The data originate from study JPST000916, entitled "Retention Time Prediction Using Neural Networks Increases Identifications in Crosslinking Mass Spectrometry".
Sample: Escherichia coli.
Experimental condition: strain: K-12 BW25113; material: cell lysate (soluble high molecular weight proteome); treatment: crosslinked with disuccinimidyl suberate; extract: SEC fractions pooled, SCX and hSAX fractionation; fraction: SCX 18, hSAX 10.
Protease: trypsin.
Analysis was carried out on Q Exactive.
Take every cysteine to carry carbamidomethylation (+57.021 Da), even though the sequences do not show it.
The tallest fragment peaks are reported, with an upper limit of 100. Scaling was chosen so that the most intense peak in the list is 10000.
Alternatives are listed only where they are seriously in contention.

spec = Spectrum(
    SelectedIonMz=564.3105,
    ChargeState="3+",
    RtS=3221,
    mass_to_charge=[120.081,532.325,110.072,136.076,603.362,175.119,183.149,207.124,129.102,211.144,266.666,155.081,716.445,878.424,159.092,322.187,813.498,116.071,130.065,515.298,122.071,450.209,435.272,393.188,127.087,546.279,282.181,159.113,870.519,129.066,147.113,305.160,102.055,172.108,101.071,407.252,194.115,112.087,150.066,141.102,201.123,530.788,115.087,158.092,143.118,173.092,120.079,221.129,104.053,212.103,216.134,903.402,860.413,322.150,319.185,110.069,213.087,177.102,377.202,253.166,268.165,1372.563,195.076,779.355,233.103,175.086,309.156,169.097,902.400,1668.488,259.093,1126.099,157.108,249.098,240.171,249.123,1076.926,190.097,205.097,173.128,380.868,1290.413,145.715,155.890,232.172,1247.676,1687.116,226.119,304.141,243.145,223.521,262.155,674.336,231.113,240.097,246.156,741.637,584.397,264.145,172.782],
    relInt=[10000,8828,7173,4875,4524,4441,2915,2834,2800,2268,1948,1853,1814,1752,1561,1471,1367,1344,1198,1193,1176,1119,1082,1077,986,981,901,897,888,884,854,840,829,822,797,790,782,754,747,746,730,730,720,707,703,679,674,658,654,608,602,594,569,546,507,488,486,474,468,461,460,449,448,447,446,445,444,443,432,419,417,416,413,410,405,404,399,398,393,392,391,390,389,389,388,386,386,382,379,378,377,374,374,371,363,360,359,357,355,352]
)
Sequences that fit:
1. VSKEETFGPLAPLFR	secure
Theoretical neutral mass: 1689.9090 Da; Mass error: +0.4 ppm; Explained intensity: 43%; Cleavages seen: 10 of 14; Source protein: Succinate-semialdehyde dehydrogenase [NADP(+)] GabD (gabD, P25526); Protein positions: 382-396; Species: Escherichia coli
Peak annotations: 102.055 is imm. E, 112.087 is imm. R-NH3, 120.081 is imm. F, 157.108 is y1-H2O, 158.092 is y1-NH3, 159.113 is a2, 169.097 is b2-H2O, 175.119 is y1, 266.666 is y4++, 268.165 is int. GPL, 282.181 is int. PLA, 305.160 is y2-NH3, 322.187 is y2, 407.252 is y7++, 435.272 is y3, 515.298 is y4-NH3, 532.325 is y4, 603.362 is y5, 674.336 is b6, 716.445 is y6, 813.498 is y7, 860.413 is b8-H2O, 870.519 is y8, 878.424 is b8, 1247.676 is y11